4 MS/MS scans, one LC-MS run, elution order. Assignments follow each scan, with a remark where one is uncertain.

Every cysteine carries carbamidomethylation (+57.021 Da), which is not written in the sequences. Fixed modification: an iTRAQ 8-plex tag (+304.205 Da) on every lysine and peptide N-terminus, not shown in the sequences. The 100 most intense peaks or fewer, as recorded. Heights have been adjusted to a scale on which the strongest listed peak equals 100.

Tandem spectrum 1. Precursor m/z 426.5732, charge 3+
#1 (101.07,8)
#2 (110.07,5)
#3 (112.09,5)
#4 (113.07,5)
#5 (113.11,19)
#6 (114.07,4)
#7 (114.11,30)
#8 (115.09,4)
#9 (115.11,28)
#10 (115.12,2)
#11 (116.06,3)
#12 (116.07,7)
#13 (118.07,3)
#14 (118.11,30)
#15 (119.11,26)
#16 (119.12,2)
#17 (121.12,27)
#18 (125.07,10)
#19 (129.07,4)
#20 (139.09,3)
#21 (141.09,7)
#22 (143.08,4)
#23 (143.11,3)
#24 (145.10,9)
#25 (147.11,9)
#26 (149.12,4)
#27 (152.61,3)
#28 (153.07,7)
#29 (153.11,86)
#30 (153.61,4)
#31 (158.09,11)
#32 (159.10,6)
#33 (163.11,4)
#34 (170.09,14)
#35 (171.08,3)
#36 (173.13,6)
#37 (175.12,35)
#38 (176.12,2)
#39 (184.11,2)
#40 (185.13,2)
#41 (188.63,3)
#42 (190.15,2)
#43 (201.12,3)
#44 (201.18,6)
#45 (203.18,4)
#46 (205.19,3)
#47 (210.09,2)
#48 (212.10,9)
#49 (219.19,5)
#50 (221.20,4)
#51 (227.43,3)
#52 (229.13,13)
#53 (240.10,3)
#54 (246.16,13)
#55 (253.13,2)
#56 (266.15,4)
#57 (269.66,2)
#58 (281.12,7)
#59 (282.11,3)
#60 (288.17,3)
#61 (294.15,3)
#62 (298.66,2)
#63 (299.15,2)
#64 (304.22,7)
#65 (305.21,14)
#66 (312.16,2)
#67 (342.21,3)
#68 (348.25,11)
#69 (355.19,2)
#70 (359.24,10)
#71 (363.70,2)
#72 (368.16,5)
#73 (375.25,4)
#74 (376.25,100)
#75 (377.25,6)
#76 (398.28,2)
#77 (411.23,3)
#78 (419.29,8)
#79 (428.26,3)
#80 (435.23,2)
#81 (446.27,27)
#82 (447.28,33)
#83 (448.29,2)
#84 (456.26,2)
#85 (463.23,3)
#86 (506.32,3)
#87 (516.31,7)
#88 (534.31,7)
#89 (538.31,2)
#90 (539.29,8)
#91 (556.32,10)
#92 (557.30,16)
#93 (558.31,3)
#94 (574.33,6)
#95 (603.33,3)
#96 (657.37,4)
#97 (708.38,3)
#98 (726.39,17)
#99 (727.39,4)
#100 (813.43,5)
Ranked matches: unknown
Neutral mass: 1276.698 Da

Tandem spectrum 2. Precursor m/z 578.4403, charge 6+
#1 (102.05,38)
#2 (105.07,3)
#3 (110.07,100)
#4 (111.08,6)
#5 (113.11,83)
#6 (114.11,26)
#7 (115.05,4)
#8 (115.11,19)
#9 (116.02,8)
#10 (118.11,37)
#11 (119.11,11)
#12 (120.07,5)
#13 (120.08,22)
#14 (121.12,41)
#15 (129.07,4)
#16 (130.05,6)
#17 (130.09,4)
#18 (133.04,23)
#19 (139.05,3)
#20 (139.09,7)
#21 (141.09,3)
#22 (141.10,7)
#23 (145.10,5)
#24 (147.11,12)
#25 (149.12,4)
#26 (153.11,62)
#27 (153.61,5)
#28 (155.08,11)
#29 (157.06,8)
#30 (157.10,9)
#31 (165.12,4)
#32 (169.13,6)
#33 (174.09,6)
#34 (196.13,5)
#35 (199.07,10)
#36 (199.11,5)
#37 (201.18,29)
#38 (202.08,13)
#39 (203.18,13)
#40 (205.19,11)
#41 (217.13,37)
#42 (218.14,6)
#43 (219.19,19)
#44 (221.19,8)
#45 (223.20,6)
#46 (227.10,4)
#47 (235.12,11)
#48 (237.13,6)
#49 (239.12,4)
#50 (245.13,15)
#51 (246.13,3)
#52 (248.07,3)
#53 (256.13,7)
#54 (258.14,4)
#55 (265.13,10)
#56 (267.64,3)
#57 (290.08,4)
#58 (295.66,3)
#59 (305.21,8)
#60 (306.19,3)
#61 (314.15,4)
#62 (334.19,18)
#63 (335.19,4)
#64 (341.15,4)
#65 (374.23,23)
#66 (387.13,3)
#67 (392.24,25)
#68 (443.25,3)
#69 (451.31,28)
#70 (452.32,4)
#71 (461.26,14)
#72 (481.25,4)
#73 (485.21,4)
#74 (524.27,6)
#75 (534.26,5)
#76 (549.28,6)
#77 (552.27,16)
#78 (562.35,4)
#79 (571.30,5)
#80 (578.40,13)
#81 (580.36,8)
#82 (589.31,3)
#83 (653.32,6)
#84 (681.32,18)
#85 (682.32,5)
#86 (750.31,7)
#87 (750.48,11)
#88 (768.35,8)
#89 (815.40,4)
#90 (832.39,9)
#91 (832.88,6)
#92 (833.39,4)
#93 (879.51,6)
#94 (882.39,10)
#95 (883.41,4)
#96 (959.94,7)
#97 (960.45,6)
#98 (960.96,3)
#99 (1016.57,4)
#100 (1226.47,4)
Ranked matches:
- SCESNSPFPVHPGTPECCTHEGLEK picked at isotope +1 - near certain, 99%
Modified residues: only the fixed ones
Bond coverage: 12 of 24
Neutral mass: 3464.598 Da (M+1 peak)
Stretches of unproven order: S6-H11, P12-T14, P15-T19, G22-L23
Ion assignments: y1 451.31; y2 580.36; y4 750.48; y5 879.51; y6 1016.57; y11++ 832.39; y14++ 959.94; b1 392.24; b2 552.27; b3 681.32; b4 768.35; b5 882.39; y2-H2O 562.35; b2-H2O 534.26; a2 524.27; a3 653.32; internal PGT 256.13; internal PVH 334.19; internal PEC 387.13; internal FPVH 481.25; internal PVHPGT 589.31; immonium E 102.05; immonium H 110.07; immonium C(cam) 133.04; tag ion 305.21; tag reporter 113.11; tag reporter 114.11; tag reporter 115.11; tag reporter 118.11; tag reporter 119.11; tag reporter 121.12; immonium H isotope 111.08; internal PVH isotope 335.19; y1 isotope 452.32; b3 isotope 682.32; y14++ isotope 960.45; y14++ 2nd isotope 960.96

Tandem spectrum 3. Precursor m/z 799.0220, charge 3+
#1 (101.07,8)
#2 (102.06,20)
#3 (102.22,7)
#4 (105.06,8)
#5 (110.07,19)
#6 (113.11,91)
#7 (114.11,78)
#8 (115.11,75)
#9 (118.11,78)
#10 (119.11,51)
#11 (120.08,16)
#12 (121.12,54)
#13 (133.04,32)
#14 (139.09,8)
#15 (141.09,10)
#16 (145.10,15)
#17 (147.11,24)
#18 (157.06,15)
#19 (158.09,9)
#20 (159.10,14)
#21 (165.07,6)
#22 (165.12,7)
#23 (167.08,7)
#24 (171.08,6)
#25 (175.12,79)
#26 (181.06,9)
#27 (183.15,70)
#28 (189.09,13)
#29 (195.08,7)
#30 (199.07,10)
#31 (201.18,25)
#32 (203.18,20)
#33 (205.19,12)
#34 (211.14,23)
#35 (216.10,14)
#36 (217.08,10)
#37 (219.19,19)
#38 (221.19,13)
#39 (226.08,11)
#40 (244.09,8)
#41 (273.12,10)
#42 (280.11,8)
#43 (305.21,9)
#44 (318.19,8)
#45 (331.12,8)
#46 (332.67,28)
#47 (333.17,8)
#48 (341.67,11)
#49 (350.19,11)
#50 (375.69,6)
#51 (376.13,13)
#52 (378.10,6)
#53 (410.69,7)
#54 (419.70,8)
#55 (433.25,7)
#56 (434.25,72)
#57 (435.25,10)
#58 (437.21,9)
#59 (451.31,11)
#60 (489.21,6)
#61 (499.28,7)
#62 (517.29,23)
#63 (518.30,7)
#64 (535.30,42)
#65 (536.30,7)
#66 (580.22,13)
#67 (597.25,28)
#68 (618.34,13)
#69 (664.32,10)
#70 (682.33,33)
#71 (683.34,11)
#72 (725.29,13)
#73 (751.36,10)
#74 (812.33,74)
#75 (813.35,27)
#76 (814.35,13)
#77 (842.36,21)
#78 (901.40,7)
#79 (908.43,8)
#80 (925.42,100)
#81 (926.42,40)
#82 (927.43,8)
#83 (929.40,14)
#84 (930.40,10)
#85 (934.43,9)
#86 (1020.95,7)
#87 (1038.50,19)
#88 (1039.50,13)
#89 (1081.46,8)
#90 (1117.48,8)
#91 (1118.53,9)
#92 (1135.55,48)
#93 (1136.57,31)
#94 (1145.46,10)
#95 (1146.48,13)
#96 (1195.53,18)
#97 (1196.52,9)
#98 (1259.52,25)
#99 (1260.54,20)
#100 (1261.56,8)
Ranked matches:
- ETM[Oxidation]CSSENPILSQCFDR picked at isotope +1 - very likely, 85%
- ETM[Oxidation]CSSEN[Deamidated]PILSQCFDR - long shot, 15%
Modified residues: oxidation on M3
Bond coverage: 14 of 16
Neutral mass: 2394.044 Da (M+1 peak)
Stretches of unproven order: S6-E7, F15-D16
Ion assignments, assuming the first: y1 175.12; y3 437.21; y4 597.25; y5 725.29; y6 812.33; y7 925.42; y8 1038.50; y9 1135.55; b1 434.25; b2 535.30; b3 682.33; b4 842.36; b5 929.40; b7 1145.46; b8 1259.52; y1-NH3 158.09; y2-NH3 273.12; y4-NH3 580.22; y9-NH3 1118.53; b2-H2O 517.29; b3-CH4SO 618.34; b3-H2O 664.32; a5 901.40; a7 1117.48; internal PI-CO 183.15; internal SE-CO 189.09; internal SE-H2O 199.07; internal PI 211.14; internal SQ 216.10; internal SE 217.08; internal EN-H2O 226.08; internal EN 244.09; internal SEN 331.12; internal SQC 376.13; immonium Q 101.07; immonium E 102.06; immonium C(cam) 133.04; tag reporter 113.11; tag reporter 114.11; tag reporter 115.11; tag reporter 118.11; tag reporter 119.11; tag reporter 121.12; b1 isotope 435.25; b3 isotope 683.34; y7 isotope 926.42; b5 isotope 930.40; y8 isotope 1039.50

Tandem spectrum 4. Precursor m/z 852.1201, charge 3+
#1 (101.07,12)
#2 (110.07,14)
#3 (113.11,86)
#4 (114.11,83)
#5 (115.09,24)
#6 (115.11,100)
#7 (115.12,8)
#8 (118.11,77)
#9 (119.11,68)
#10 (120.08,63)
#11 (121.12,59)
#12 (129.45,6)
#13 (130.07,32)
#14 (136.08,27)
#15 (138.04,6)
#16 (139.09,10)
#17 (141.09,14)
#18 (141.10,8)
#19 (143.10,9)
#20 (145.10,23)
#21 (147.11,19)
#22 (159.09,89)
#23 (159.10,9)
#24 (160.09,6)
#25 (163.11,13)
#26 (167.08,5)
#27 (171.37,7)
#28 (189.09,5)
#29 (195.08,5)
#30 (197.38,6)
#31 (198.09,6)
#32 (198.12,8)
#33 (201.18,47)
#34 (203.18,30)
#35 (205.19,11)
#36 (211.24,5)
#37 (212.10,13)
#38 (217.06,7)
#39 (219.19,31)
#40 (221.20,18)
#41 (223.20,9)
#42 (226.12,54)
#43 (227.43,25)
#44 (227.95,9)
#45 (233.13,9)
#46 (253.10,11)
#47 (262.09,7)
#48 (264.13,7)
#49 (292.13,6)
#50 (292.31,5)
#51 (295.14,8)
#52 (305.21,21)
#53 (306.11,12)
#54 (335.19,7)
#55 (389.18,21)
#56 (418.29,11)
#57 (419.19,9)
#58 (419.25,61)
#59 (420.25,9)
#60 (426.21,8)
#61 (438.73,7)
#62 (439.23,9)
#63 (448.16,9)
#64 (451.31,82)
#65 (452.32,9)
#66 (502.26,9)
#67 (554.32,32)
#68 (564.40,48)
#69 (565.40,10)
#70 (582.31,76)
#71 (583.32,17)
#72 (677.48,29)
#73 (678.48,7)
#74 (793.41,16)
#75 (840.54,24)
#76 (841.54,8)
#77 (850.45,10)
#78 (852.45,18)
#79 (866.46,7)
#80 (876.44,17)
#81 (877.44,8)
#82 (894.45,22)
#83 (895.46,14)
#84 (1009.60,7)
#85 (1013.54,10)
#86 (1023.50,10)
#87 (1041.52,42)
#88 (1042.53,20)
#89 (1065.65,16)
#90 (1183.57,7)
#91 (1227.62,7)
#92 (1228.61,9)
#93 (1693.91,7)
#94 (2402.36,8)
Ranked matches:
- NYPNTFWM[Oxidation]NPQYLIK picked at isotope +1 - very likely, 85%
- NYPNTFW[Oxidation]MNPQYLIK picked at isotope +1 - long shot, 10%
Modified residues: oxidation on M8
Bond coverage: 10 of 14
Neutral mass: 2553.338 Da (M+1 peak)
Stretches of unproven order: P3-N4, W7-N9, P10-Q11
Ion assignments, assuming the first: y1 451.31; y2 564.40; y3 677.48; y4 840.54; y6 1065.65; b1 419.25; b2 582.31; b4 793.41; b5 894.45; b6 1041.52; b5-H2O 876.44; a2 554.32; a5 866.46; internal PQ-CO 198.12; internal PN 212.10; internal PQ 226.12; internal M[Oxidation]N 262.09; internal WM[Oxidation]N 448.16; internal PQYL 502.26; immonium Q 101.07; immonium Y 136.08; immonium W 159.09; tag ion 305.21; tag reporter 113.11; tag reporter 114.11; tag reporter 115.11; tag reporter 115.12; tag reporter 118.11; tag reporter 119.11; tag reporter 121.12; immonium W isotope 160.09; y1 isotope 452.32; y2 isotope 565.40; b2 isotope 583.32; y3 isotope 678.48; y4 isotope 841.54; b5-H2O isotope 877.44; b5 isotope 895.46; b6 isotope 1042.53

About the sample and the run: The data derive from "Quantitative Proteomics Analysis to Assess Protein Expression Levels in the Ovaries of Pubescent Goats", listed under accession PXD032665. Sample from Capra hircus. Sample conditions: strain: Anhui white goat; material: ovary; itraq mix: prepubertal and pubertal ovaries. Proteins were digested with trypsin. Instrument: Q Exactive HF.